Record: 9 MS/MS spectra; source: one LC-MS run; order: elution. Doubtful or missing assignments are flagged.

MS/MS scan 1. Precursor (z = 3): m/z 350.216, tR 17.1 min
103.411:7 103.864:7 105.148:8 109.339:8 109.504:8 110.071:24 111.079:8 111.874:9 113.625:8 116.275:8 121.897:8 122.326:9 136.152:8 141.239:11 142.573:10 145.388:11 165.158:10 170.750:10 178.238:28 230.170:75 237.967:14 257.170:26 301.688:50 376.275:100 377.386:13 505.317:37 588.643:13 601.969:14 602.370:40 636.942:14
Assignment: no reliable match
Neutral mass: 1047.626 Da

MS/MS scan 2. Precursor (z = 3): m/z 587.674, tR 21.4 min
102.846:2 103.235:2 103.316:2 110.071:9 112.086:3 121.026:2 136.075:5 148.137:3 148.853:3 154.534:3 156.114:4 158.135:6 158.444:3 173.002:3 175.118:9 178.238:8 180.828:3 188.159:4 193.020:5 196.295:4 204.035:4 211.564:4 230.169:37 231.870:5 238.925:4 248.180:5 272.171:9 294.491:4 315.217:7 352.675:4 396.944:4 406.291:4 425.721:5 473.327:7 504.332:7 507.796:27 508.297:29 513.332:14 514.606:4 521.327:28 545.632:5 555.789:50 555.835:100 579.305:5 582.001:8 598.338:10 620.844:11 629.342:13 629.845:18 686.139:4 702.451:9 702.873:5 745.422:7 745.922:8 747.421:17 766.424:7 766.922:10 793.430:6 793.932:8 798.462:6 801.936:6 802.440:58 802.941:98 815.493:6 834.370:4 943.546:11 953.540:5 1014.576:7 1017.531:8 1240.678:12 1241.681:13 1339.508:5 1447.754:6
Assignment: K(tmt)YPEAGAGEK(tmt)PR (confidence 90%)
Calculated monoisotopic mass: 1759.9987 Da; Bonds covered: 7 of 11; Neutral mass: 1760.000 Da
Marked peaks:
* 112.09 = imm(R-NH3)
* 136.08 = imm(Y)
* 175.12 = y1
* 230.17 = tag ion
* 272.17 = y2
* 315.22 = y3++
* 507.80 = y8++
* 508.30 = y8++ iso1
* 521.33 = b2
* 582.00 = precursor-NH3+++
* 620.84 = y10++
* 745.42 = b10++
* 745.92 = b10++ iso1
* 747.42 = b4
* 798.46 = y5-NH3
* 815.49 = y5
* 943.55 = y7
* 1014.58 = y8
* 1240.68 = y10
* 1241.68 = y10 iso1

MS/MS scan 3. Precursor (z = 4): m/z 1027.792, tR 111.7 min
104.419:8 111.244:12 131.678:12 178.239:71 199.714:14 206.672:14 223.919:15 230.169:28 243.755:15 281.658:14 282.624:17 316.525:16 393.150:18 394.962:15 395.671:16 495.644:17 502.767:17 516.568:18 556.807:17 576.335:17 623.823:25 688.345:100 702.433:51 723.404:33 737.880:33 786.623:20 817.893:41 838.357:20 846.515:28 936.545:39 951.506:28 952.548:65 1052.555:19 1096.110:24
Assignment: (tmt)-AFQFVETHGEVC(cam)PANWTPDSPTIK(tmt)PHPAASK(tmt) isolated at M+1 (confidence 90%)
Calculated monoisotopic mass: 4106.1293 Da; Bonds covered: 13 of 30; Neutral mass: 4107.139 Da (M+1 peak)
Marked peaks:
* 230.17 = tag ion
* 576.34 = b3
* 623.82 = b9++
* 688.35 = b10++
* 702.43 = y5
* 723.40 = b4
* 737.88 = b11++
* 817.89 = b12++
* 846.52 = y12++
* 936.55 = y7
* 951.51 = b6
* 952.55 = y14++
* 1052.56 = b7
* 1096.11 = y16++

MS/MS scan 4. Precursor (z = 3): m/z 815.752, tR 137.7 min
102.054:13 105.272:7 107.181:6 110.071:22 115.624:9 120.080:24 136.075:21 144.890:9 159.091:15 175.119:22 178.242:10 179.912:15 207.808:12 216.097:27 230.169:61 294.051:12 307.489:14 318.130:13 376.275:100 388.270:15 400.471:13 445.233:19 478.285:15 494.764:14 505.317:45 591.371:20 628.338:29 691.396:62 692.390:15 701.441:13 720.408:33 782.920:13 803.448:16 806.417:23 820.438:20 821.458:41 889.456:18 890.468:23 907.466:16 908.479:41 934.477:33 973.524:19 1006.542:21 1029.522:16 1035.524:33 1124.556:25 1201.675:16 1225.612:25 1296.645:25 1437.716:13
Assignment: (tmt)-TFLETSTDTAITNEWEK(tmt) isolated at M+1 (confidence 60%); else (tmt)-TFLETSTDTAITN(deam)EWEK(tmt) (confidence 25%)
Neutral mass: 2444.234 Da (M+1 peak)
Marked peaks (first sequence):
* 102.05 = imm(E)
* 120.08 = imm(F)
* 159.09 = imm(W)
* 216.10 = int(TN)
* 230.17 = tag ion
* 318.13 = int(ETS)
* 376.28 = y1
* 478.29 = b2
* 505.32 = y2
* 591.37 = b3
* 691.40 = y3
* 720.41 = b4
* 803.45 = b5-H2O
* 820.44 = y4
* 821.46 = b5
* 908.48 = b6
* 934.48 = y5
* 1035.52 = y6
* 1124.56 = b8
* 1225.61 = b9
* 1296.65 = b10

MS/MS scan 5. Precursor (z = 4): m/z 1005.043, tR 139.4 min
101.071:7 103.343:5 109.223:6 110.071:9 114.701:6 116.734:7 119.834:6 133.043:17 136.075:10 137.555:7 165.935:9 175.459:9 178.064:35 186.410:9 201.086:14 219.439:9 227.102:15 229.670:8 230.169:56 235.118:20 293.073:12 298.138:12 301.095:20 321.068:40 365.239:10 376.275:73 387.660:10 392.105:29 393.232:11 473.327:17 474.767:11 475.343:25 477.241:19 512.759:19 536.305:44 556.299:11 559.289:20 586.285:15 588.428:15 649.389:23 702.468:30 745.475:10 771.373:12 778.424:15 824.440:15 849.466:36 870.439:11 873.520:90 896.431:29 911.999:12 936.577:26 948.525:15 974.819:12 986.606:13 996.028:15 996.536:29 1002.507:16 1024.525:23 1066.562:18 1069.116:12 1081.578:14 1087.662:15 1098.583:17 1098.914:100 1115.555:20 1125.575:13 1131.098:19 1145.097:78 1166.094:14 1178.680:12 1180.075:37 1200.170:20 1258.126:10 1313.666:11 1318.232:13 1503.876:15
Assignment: (tmt)-EAEPDVTAEAVPGRPVAELQPEVSEVTLPSEALK(tmt) isolated at M+1 (confidence 90%)
Calculated monoisotopic mass: 4015.1407 Da; Bonds covered: 9 of 33; Neutral mass: 4016.143 Da (M+1 peak)
Marked peaks:
* 101.07 = imm(Q)
* 230.17 = tag ion
* 298.14 = int(AEP)
* 376.28 = y1
* 559.29 = b3
* 771.37 = b5
* 870.44 = b6
* 873.52 = y6
* 986.61 = y7
* 1024.53 = b18++
* 1087.66 = y8
* 1145.10 = b20++

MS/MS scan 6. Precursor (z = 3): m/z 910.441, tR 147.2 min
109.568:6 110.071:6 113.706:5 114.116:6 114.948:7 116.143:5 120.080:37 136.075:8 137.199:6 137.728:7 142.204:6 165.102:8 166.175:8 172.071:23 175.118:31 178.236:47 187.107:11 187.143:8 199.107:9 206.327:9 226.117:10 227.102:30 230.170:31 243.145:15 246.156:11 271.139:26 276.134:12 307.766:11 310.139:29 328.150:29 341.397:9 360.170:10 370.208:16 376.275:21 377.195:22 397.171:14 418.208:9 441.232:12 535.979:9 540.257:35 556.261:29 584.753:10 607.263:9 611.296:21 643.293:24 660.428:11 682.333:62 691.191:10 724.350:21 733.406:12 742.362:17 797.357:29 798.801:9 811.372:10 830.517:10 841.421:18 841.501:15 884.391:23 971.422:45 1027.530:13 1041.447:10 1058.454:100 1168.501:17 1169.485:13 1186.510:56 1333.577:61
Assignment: VSPETIDSVVVGNVFQSSSDAAYMAR (confidence 99%)
Calculated monoisotopic mass: 2728.3014 Da; Bonds covered: 15 of 25; Neutral mass: 2728.301 Da
Marked peaks:
* 120.08 = imm(F)
* 136.08 = imm(Y)
* 172.07 = int(GN)
* 175.12 = y1
* 187.11 = b2
* 199.11 = int(PE-CO)
* 227.10 = int(PE)
* 246.16 = y2
* 271.14 = int(VGN)
* 276.13 = int(FQ)
* 310.14 = int(PET-H2O)
* 328.15 = int(PET)
* 360.17 = y3-NH3
* 370.21 = int(VVGN)
* 377.20 = y3
* 418.21 = int(GNVF)
* 441.23 = int(PETI)
* 540.26 = y4
* 556.26 = int(PETID)
* 584.75 = y11-H2O++
* 611.30 = y5
* 643.29 = int(PETIDS)
* 682.33 = y6
* 724.35 = b7-H2O
* 742.36 = b7
* 797.36 = y7
* 811.37 = b8-H2O
* 884.39 = y8
* 971.42 = y9
* 1027.53 = b10
* 1058.45 = y10
* 1168.50 = y11-H2O
* 1169.49 = y11-NH3
* 1186.51 = y11
* 1333.58 = y12

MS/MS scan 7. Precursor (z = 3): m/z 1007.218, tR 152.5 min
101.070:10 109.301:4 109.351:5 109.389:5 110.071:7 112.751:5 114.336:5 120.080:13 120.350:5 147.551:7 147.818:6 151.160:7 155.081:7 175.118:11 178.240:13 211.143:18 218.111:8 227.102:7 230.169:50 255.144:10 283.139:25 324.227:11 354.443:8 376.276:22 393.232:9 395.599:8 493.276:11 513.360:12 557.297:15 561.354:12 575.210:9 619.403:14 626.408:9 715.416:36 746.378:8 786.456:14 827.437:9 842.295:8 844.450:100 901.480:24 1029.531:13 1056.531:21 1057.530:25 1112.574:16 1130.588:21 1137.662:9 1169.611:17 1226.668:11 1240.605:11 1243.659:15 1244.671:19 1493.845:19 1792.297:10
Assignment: (tmt)-LVASDADQTLPGQPIILPDPGVSLTDR isolated at M+2 (confidence 90%)
Calculated monoisotopic mass: 3016.6284 Da; Bonds covered: 11 of 26; Neutral mass: 3018.632 Da (M+2 peak)
Marked peaks:
* 101.07 = imm(Q)
* 155.08 = int(PG)
* 175.12 = y1
* 211.14 = int(LP)
* 230.17 = tag ion
* 283.14 = int(PGQ)
* 324.23 = int(PII)
* 493.28 = int(PGQPI)
* 513.36 = b3
* 715.42 = b5
* 786.46 = b6
* 844.45 = y8
* 901.48 = b7
* 1029.53 = b8
* 1056.53 = y10
* 1057.53 = y10 iso1
* 1112.57 = b9-H2O
* 1130.59 = b9
* 1169.61 = y11
* 1243.66 = b10
* 1244.67 = b10 iso1

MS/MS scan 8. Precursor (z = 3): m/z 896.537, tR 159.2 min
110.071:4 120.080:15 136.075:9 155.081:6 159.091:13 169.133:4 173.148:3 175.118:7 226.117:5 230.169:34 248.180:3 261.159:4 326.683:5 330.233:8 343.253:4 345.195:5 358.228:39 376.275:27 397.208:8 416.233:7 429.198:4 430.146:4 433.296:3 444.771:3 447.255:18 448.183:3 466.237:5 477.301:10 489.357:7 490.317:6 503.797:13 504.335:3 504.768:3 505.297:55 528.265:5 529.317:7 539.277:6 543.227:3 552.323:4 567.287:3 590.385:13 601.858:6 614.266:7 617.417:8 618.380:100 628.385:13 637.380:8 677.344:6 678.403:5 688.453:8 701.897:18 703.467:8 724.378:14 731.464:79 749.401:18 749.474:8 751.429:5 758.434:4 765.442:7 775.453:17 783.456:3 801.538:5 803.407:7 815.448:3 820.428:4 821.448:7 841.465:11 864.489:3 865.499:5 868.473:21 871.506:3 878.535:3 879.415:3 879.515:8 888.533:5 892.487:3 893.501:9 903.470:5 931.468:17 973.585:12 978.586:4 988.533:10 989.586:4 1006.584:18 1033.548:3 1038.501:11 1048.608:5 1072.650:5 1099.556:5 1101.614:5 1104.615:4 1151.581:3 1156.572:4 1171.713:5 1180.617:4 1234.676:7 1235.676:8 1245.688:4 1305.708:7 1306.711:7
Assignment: (tmt)-N(deam)GHIIQLPVAEIVVGDIAQIK(tmt) isolated at M+1 (confidence 40%); else none of these (confidence 60%)
Neutral mass: 2686.589 Da (M+1 peak)
Marked peaks:
* 110.07 = imm(H)
* 230.17 = tag ion
* 326.68 = b4++
* 345.20 = b1
* 376.28 = y1
* 397.21 = int(PVAE)
* 447.26 = b6++
* 489.36 = y2
* 503.80 = b7++
* 539.28 = b3
* 552.32 = b8++
* 601.86 = b9++
* 617.42 = y3
* 637.38 = b10++
* 688.45 = y4
* 701.90 = b11++
* 758.43 = b12++
* 765.44 = b5
* 801.54 = y5
* 888.53 = y15-H2O++
* 893.50 = b6
* 973.59 = y7
* 978.59 = a7
* 1006.58 = b7
* 1072.65 = y8
* 1171.71 = y9

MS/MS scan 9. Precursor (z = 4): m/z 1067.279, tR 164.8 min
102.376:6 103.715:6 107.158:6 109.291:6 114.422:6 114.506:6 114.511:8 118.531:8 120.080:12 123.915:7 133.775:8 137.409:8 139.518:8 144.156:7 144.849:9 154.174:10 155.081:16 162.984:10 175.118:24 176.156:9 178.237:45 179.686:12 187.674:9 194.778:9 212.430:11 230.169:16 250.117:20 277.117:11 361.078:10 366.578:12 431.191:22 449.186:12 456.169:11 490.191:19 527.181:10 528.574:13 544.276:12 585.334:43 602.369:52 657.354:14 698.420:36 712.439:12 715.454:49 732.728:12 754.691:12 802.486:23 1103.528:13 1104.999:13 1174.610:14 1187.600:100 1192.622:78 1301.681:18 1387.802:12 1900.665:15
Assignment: (tmt)-TLSAISSSTDPTSYEGFGPFM(ox)PGFEIIPYNDLPALER isolated at M+1 (confidence 35%); else (tmt)-TLSAISSSTDPTSYEGFGPFMP(ox)GFEIIPYNDLPALER isolated at M+1 (confidence 20%); else none of these (confidence 45%)
Neutral mass: 4265.087 Da (M+1 peak)
Marked peaks (first sequence):
* 120.08 = imm(F)
* 155.08 = int(GP)
* 175.12 = y1
* 230.17 = tag ion
* 277.12 = int(FE)
* 431.19 = int(PGFE)
* 449.19 = int(GPFM(ox))
* 490.19 = int(PYND)
* 544.28 = int(PGFEI)
* 585.33 = y5
* 602.37 = b4
* 657.35 = int(PGFEII)
* 698.42 = y6
* 715.45 = b5
* 802.49 = b6
* 1174.61 = b10-H2O
* 1187.60 = y10
* 1192.62 = b10

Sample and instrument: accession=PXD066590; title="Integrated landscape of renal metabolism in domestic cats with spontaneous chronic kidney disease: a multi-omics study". The sample material stems from Felis catus. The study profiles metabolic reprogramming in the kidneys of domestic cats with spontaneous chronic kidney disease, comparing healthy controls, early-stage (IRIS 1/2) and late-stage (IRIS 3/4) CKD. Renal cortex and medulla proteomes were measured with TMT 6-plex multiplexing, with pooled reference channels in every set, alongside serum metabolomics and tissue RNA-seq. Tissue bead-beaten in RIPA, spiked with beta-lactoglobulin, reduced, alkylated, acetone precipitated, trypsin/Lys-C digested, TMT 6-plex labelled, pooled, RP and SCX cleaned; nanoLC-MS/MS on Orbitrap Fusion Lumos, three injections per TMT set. Experimental condition: material: kidney cortex. Digest: trypsin. For these measurements the instrument was Orbitrap Fusion Lumos.